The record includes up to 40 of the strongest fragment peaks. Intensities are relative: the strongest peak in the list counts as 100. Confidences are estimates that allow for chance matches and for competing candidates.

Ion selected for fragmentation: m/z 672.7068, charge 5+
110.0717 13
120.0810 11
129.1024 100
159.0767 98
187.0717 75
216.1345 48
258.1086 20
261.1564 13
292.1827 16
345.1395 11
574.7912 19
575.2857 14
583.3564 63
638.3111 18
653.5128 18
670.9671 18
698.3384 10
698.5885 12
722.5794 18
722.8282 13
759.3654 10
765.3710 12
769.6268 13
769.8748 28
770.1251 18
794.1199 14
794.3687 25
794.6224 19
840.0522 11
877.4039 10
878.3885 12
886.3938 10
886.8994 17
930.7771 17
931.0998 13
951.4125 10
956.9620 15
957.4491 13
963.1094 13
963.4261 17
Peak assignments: 261.1564 -> y2 | 583.3564 -> y5 | 292.1827 -> y5^2 | 574.7912 -> y10^2 | 670.9671 -> y19^3 | 963.1094 -> y28^3 | 187.0717 -> b2 | 258.1086 -> b3 | 345.1395 -> b4 | 129.1024 -> y1-18 | 956.9620 -> y19-98^2 | 159.0767 -> a2 | 216.1345 -> internal-SK | 110.0717 -> imm(H) | 120.0810 -> imm(F)
Proposed peptide: DAASKPSGEGSFSKPGDGGS[Phospho]PSKPSDHEPPKNK (prob. 0.55); alternatively DAASKPSGEGSFSKPGDGGSPS[Phospho]KPSDHEPPKNK (prob. 0.25); alternatively none of these (prob. 0.20)
Too few site-determining ions to place the modification firmly.
Protein: Insulin receptor substrate 4 (IRS4, O14654)
Residues: 853-885
Taxon: Homo sapiens
Observed mass: 3358.498 Da

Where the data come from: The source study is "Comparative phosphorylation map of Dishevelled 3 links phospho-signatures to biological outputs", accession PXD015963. The sample was obtained from Homo sapiens. The sample: strain: HEK293T; material: cells, anti-FLAG immunoprecipitate (DVL3 gel band); genotype: FLAG-DVL3 overexpression; treatment: control (empty vector pcDNA3); extract: TiO2 phosphopeptide enrichment. Enzymatic digestion was performed using trypsin. Acquisition details: instrument LTQ Orbitrap Elite, fragmentation HCD.